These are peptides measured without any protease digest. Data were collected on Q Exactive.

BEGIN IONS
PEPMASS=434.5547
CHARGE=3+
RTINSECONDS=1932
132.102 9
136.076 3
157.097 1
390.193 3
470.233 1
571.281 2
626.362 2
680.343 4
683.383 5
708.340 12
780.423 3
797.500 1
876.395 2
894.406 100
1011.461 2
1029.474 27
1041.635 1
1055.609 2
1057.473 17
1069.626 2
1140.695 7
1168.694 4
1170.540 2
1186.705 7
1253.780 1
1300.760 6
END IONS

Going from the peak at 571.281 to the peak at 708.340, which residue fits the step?
The separation is 137.059, consistent with histidine (H) at residue mass 137.059.

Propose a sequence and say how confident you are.
1) RPSETHADYLL - firm, 99%

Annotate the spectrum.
{"y1": 132.102, "b4": 470.233, "b5": 571.281, "b6": 708.340, "b7^2": 390.193, "b8": 894.406, "b9": 1057.473, "b10": 1170.540, "b8-H2O": 876.395, "a6": 680.343, "a9": 1029.474, "Imm-Y": 136.076}

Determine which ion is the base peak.
m/z 894.406 is due to b8, that is, the first 8 residues (RPSETHAD), charge 1+.

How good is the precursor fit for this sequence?
Theoretical m/z = 434.5543, thus error = +0.8 ppm.

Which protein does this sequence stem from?
E3 ubiquitin-protein ligase XIAP (XIAP, P98170), residues 131 to 141.

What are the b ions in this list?
b4, b5, b6, b7, b8, b9 and b10.